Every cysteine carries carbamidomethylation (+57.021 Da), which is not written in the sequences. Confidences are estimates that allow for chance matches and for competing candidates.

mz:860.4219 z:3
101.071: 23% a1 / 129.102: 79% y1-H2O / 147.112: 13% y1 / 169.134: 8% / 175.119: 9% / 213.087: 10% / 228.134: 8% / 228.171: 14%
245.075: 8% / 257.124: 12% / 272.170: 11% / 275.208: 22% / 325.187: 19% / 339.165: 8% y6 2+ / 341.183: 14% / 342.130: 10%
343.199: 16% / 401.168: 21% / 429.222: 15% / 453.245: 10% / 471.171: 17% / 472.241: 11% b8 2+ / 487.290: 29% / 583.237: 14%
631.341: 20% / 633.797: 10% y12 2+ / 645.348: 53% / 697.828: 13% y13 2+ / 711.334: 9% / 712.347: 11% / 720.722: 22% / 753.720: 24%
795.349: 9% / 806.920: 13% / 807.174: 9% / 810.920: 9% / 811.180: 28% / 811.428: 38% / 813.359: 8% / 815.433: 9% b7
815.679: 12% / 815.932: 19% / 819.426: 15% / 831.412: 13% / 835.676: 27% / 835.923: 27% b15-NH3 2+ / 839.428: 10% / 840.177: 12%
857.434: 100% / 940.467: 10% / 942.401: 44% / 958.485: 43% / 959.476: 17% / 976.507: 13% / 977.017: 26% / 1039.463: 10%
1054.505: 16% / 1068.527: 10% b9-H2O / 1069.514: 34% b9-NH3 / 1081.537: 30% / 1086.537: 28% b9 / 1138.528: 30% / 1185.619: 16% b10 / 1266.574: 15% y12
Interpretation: QKETLSQQE(me)VQSSLSQSDDGKDK
ID confidence: very low
Close rivals: QKE(me)TLSQQEVQSSLSQSDDGKDK (very low)

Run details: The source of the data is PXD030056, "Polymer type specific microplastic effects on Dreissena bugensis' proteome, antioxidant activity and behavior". Derived from Dreissena rostriformis bugensis. Quagga mussels (Dreissena bugensis) were exposed for nine days to microplastic particles of polyamide, polyethylene terephthalate, polystyrene or polylactic acid, or to ground mussel shell as a natural particle control. Behaviour, antioxidant enzyme activity and the digestive gland proteome were compared between exposure groups. Proteins were cut into peptides with trypsin. Acquisition instrument: Q Exactive HF-X.